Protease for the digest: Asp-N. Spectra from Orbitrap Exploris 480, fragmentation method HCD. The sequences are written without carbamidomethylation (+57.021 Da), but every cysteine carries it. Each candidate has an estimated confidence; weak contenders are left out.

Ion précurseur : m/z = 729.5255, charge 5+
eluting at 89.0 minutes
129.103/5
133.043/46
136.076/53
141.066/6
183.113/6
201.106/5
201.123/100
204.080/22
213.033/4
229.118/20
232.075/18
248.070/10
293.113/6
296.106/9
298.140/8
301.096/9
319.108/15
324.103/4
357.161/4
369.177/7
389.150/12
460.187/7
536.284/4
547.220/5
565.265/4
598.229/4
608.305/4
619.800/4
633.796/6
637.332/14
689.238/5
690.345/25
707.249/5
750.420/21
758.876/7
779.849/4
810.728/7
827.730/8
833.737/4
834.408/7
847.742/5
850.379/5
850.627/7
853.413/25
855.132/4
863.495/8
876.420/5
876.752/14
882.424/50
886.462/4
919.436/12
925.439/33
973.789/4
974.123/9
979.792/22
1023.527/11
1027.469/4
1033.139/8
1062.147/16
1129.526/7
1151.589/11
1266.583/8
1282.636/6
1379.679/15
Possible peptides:
  DLCASCYESGATTTRHTTDHPMQCILTRVDF (0.99)
Chemical formula: C150H235N45O53S4; Monoisotopic mass: 3642.5960 Da; Error: -1.3 ppm; Share of listed intensity explained: 79%; Cleavages seen: 19 of 30; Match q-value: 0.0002; Order taken from the database: D1-L2, T12-D19, R28-F31
What each peak is:
- a2, 201.12
- imm(Y), 136.08
- y23^3+, 882.42
- imm(C(cam)), 133.04
- y24^3+, 925.44
- y22^3+, 853.41
- y11^2+, 690.35
- y25^3+, 979.79
- internal CA-CO, 204.08
- y6, 750.42
- b2, 229.12
- internal CA, 232.08
- y27^3+, 1062.15
- y11, 1379.68
- internal CAS, 319.11
- y5, 637.33
- b3, 389.15
- y9, 1151.59
- y8, 1023.53
- internal SC, 248.07
- internal CAS-H2O, 301.10
- internal CY-CO, 296.11
- y26^3+, 1033.14
- y7, 863.50
- y12^2+, 758.88
- y20^3+, 810.73
- y21^3+, 834.41
- b4, 460.19
- internal YE, 293.11
- y10, 1282.64
- b6-H2O, 689.24
- b6, 707.25
- b5, 547.22
- y4, 536.28
- internal PMQ, 357.16
- internal CY, 324.10